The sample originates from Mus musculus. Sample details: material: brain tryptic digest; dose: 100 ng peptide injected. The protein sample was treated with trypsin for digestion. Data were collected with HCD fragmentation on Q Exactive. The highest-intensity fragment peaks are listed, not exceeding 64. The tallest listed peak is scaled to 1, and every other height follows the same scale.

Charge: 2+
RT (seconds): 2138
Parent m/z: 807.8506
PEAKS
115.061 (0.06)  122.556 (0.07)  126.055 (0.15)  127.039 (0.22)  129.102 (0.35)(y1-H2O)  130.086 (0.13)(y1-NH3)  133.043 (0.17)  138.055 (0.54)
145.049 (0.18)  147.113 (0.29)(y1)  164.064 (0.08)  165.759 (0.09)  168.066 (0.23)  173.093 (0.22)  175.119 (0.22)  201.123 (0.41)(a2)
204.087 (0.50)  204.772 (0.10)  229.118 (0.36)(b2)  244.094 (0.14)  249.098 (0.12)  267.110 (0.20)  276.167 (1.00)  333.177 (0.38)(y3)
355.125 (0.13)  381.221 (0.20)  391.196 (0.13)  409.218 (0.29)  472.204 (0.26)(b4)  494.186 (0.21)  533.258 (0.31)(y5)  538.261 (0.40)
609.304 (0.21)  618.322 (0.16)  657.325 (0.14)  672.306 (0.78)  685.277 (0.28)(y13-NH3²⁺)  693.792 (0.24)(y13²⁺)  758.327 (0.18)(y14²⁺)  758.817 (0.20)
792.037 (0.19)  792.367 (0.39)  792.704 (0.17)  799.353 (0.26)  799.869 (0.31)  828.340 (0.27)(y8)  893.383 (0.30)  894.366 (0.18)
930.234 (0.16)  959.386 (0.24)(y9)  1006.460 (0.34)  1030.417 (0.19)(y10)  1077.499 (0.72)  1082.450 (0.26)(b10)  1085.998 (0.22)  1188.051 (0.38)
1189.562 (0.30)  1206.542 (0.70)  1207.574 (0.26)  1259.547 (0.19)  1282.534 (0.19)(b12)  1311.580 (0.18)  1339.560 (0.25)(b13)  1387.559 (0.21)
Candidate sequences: {"VEQDLAMGTDAEGEK plus a sodium ion in place of a proton (+21.982 Da), site not determined": 0.90}
From protein: Syntaxin-binding protein 1 (Stxbp1, O08599) | Position in protein: 368-382 | Observed mass: 1613.687 Da